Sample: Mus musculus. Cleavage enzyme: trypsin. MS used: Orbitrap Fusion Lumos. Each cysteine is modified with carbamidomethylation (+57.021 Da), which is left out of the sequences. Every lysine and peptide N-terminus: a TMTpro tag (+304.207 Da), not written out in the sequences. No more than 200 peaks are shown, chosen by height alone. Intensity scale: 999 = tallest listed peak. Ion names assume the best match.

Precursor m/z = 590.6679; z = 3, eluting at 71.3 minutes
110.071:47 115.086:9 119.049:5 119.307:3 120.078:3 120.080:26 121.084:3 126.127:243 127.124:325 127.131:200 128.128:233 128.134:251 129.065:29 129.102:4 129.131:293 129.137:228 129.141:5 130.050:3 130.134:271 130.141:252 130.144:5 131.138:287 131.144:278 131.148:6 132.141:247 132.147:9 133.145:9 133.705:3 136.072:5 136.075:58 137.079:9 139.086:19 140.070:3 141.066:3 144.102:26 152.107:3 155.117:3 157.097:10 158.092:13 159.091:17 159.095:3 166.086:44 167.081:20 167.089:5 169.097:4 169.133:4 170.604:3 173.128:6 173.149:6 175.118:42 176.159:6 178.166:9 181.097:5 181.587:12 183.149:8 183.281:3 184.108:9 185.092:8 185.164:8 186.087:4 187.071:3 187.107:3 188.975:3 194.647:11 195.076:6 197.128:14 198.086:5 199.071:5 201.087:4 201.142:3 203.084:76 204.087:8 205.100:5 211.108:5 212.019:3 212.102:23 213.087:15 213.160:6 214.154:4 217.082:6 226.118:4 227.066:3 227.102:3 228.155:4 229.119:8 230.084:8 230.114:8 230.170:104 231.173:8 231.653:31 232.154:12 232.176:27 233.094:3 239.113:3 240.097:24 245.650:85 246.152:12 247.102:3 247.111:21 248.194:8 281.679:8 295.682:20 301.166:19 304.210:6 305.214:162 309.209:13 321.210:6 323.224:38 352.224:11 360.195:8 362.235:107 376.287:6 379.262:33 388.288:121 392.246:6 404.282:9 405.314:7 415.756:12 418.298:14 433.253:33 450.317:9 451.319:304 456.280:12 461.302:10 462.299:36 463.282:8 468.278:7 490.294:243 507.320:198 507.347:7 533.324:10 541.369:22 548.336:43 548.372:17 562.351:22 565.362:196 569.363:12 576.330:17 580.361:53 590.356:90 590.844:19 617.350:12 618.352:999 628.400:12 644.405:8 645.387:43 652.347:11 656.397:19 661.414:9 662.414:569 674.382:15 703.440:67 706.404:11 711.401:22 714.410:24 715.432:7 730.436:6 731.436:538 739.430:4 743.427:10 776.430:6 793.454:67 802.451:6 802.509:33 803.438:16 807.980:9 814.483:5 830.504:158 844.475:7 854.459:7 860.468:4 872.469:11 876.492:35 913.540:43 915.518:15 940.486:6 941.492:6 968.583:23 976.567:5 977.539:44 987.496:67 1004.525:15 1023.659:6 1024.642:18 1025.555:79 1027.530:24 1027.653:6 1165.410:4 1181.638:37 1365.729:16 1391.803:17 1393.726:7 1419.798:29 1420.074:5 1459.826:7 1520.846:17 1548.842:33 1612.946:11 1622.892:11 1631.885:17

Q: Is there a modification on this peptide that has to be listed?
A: Yes, oxidation on M6.

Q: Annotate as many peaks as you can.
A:
451.319	y1
565.362	y2
662.414	y3
793.454	y4
940.486	y5
362.235	b1
490.294	b2
618.352	b3
731.436	b4
830.504	b5
977.539	b6
548.336	y2-NH3
644.405	y3-H2O
645.387	y3-NH3
776.430	y4-NH3
876.492	y5-CH4SO
714.410	b4-NH3
913.540	b6-CH4SO
462.299	a2
703.440	a4
802.509	a5
184.108	internal PN-CO
185.164	internal LV-CO
212.102	internal PN
213.160	internal LV
247.111	internal VM[+15.9949]
360.195	internal LVM[+15.9949]
305.214	tag ion
126.127	tag reporter
127.124	tag reporter
127.131	tag reporter
128.128	tag reporter
128.134	tag reporter
129.131	tag reporter
129.137	tag reporter
129.141	tag reporter
130.134	tag reporter
130.141	tag reporter
130.144	tag reporter
131.138	tag reporter
131.144	tag reporter
131.148	tag reporter
132.141	tag reporter
132.147	tag reporter
133.145	tag reporter
941.492	y5 isotope

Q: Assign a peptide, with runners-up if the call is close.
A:
1. GQQLVM[+15.9949]MPNK 99%